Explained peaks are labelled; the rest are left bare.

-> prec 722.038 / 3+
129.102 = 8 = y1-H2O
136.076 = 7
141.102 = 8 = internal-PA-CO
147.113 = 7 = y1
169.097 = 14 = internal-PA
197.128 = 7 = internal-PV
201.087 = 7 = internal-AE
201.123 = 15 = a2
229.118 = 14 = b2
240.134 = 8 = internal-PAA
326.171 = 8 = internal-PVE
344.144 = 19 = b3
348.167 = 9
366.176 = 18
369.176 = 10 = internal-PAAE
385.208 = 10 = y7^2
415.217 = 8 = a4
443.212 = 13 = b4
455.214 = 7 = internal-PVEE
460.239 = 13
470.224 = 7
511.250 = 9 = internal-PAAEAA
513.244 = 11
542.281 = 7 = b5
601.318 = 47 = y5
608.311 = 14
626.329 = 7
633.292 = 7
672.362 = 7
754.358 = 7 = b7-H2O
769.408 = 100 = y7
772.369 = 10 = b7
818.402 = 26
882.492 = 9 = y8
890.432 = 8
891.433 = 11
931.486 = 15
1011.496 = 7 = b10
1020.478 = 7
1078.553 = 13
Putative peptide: VEDVVETPAAEAAIPAPVEEK [very high, 99%]
Modifications: none; Theoretical neutral mass: 2163.0947 Da
Likely co-fragmented peptide: EVHFLPFNPTDK (2+, m/z 722.37): b3 366.18, y4 460.24, b4 513.24, b5 626.33, y7 818.40, y8 931.49, y9 1078.55

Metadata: The origin of the sample is Marchantia polymorpha. Digested with trypsin. Fragmentation by HCD; spectra measured on Orbitrap Exploris 480.